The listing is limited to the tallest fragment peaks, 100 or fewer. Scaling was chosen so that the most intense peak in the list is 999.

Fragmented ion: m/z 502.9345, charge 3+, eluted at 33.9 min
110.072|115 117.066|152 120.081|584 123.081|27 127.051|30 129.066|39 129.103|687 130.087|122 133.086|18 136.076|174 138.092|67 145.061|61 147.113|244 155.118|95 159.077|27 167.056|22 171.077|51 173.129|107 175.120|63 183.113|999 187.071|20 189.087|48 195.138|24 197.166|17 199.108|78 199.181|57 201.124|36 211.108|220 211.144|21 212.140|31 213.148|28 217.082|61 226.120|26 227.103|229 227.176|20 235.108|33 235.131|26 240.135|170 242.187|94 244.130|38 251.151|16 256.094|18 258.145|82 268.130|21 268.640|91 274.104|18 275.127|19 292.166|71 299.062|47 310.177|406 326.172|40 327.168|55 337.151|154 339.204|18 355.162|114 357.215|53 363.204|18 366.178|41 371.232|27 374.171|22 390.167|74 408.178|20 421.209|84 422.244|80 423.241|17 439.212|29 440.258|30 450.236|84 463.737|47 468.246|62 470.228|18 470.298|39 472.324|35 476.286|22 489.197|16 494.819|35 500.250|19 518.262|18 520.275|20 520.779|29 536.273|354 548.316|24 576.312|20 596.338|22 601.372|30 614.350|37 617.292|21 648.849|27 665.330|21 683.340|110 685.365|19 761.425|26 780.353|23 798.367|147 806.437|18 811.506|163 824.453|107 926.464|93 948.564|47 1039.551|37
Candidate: (pyro)-QVGSILKDFPEYK
Conf.: 99%
Next best: nothing close
Modifications: cyclisation to pyroglutamate on the N-terminus
Molecular formula: C71H107N15O21
Share of listed intensity explained: 78%
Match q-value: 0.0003
Source protein: Putative Outer membrane protein, OmpA/MotB family (NITMOv2_0198, A0A0K2G6R5)
Position in protein: 325-337
Peak identities:
117.066 → int GS-CO
120.081 → immonium F
127.051 → int GS-H2O
129.103 → y1-H2O
130.087 → y1-NH3
136.076 → immonium Y
145.061 → int GS
147.113 → y1
173.129 → int SI-CO
183.113 → a2
199.108 → int PE-CO
199.181 → int IL-CO
201.124 → int SI
211.108 → b2
227.103 → int PE
227.176 → int IL
240.135 → a3
242.187 → int LK
244.130 → int KD
258.145 → int GSI
268.130 → b3
268.640 → y4++
292.166 → y2-H2O
310.177 → y2
327.168 → a4
337.151 → b4-H2O
355.162 → b4
357.215 → int LKD
371.232 → int GSIL
374.171 → int FPE
390.167 → int PEY
421.209 → y3-H2O
450.236 → b5-H2O
463.737 → y7++
468.246 → b5
470.298 → int ILKD
489.197 → int DFPE
518.262 → y4-H2O
520.275 → y8++
536.273 → y4
648.849 → y11++
665.330 → y5-H2O
683.340 → y5
780.353 → y6-H2O
798.367 → y6
806.437 → b8-H2O
824.453 → b8
926.464 → y7
1039.551 → y8

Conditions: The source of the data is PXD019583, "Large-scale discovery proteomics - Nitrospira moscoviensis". Taxon: Nitrospira moscoviensis. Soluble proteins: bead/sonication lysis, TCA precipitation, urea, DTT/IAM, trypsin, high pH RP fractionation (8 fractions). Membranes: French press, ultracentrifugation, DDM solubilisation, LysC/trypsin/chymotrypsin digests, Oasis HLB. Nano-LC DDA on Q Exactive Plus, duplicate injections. Conditions of this sample: strain: M-1; genome: NZ_CP011801.1; material: cells; medium: NOB mineral salts medium with nitrite; setting: membrane bioreactor, steady state; extract: membrane protein fraction (DDM solubilised). Digestion protease: trypsin.